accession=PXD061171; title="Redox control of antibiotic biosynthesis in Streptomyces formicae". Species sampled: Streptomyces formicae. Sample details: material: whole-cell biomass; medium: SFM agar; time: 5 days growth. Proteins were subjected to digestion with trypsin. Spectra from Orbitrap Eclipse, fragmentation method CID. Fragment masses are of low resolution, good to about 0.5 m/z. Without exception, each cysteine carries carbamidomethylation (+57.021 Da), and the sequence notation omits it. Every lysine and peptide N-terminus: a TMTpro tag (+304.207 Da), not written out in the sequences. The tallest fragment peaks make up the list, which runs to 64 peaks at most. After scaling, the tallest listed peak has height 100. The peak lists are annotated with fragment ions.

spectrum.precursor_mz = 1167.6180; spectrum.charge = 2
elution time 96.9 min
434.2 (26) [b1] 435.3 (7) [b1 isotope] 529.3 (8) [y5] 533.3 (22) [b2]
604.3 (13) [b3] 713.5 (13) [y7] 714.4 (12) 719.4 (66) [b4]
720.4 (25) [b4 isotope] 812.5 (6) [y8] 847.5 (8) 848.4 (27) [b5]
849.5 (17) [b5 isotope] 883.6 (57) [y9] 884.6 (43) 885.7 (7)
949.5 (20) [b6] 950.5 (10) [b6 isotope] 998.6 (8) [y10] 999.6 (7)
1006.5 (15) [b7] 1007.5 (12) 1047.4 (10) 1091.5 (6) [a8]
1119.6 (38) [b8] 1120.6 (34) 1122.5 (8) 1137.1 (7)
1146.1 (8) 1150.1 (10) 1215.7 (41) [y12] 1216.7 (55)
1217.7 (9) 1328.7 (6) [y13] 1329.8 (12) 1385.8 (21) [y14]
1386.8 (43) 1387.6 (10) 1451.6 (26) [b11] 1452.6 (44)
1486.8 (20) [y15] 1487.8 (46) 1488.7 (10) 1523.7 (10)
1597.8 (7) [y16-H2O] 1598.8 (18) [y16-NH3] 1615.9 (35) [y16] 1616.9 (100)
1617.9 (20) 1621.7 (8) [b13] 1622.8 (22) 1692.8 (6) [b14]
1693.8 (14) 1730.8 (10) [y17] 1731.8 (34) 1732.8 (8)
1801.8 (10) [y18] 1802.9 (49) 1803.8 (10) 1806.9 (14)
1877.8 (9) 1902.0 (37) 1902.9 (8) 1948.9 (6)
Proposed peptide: EVADETGLGCDAVALAAVLR
Confidence: 99%
Protein match: L-fuco-beta-pyranose dehydrogenase (KY5_1356c, A0A291Q4I1); Location: 249-268; Taxon: Streptomyces formicae; Precursor neutral mass: 2333.221 Da; Stretches of unproven order: G9-C10, A16-R20